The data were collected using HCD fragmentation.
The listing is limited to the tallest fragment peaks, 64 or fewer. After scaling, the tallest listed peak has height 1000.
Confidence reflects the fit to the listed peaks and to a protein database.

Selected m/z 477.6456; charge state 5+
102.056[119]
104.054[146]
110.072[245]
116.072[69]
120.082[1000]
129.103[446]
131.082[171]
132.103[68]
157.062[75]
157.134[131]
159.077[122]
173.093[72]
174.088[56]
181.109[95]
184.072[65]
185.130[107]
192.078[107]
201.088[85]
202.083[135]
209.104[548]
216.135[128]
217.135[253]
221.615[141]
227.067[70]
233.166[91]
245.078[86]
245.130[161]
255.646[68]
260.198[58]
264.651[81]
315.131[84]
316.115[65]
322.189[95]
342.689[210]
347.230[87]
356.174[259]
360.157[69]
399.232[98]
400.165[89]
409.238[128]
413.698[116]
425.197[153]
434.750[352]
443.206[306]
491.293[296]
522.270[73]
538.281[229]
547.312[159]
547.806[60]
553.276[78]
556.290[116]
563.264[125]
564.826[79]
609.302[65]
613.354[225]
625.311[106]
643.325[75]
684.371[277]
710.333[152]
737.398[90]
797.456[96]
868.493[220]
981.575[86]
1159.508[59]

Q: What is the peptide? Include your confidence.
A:
1. AHFSISNSAEDPFIAIHAESKL - almost certain

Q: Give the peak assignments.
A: 102.056 is imm. E, 110.072 is imm. H, 120.082 is imm. F, 131.082 is SA-CO internal, 132.103 is y1, 157.134 is IA-CO internal, 159.077 is SA internal, 173.093 is AE-CO internal, 174.088 is SN-CO internal, 181.109 is a2, 184.072 is SN-H2O internal, 185.130 is IA internal, 201.088 is AE internal, 202.083 is SN internal, 209.104 is b2, 216.135 is SK internal, 217.135 is PF-CO internal, 227.067 is ED-H2O internal, 245.078 is ED internal, 245.130 is PF internal, 260.198 is y2, 316.115 is AED internal, 322.189 is AIH internal, 342.689 is y6++, 347.230 is y3, 356.174 is b3, 360.157 is DPF internal, 399.232 is y7++, 409.238 is y11+++, 413.698 is b8-H2O++, 425.197 is b4-H2O, 434.750 is y8++, 443.206 is b4, 491.293 is y9++, 538.281 is b5-H2O, 547.312 is y5, 556.290 is b5, 564.826 is y10++, 613.354 is y11++, 625.311 is b6-H2O, 643.325 is b6, 684.371 is y6, 797.456 is y7, 868.493 is y8, 981.575 is y9, 1159.508 is b11